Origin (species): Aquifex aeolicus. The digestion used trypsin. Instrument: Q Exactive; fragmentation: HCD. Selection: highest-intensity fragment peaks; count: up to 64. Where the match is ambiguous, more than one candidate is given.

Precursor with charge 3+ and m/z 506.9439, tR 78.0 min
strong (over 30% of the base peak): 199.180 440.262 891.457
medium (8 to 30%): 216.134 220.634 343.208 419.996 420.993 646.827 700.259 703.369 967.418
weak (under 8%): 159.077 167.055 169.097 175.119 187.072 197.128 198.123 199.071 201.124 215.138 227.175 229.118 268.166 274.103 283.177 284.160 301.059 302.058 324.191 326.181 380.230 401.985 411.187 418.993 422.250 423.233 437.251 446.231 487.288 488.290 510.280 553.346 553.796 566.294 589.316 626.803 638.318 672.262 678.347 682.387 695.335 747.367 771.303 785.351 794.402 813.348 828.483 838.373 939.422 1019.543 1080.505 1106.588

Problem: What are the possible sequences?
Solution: IIDASKPVEEVYR
Est. probability: 0.99
Next best: none in contention

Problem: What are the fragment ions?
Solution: int(AS) = 159.077; y1 = 175.119; int(DA) = 187.072; int(PV) = 197.128; int(SK-H2O) = 198.123; a2 = 199.180; int(ID-CO) = 201.124; int(SK) = 216.134; b2 = 227.175; int(ID) = 229.118; int(DAS) = 274.103; b3-H2O = 324.191; y3 = 437.251; y7²⁺ = 446.231; y8²⁺ = 510.280; y9²⁺ = 553.796; y4 = 566.294; y10²⁺ = 589.316; y11-NH3²⁺ = 638.318; y11²⁺ = 646.827; y5 = 695.335; y12²⁺ = 703.369; y6 = 794.402; y7 = 891.457; y8 = 1019.543; y9 = 1106.588
Likely interfering peptide: APVPPTDC[Carbamidomethyl]EIPPAR (3+, m/z 507.26): b2 = 169.097; b3 = 268.166; y3 = 343.208; y4 = 440.262; y5 = 553.346; b7 = 678.347; y6 = 682.387; b8 = 838.373; b9 = 967.418; b10 = 1080.505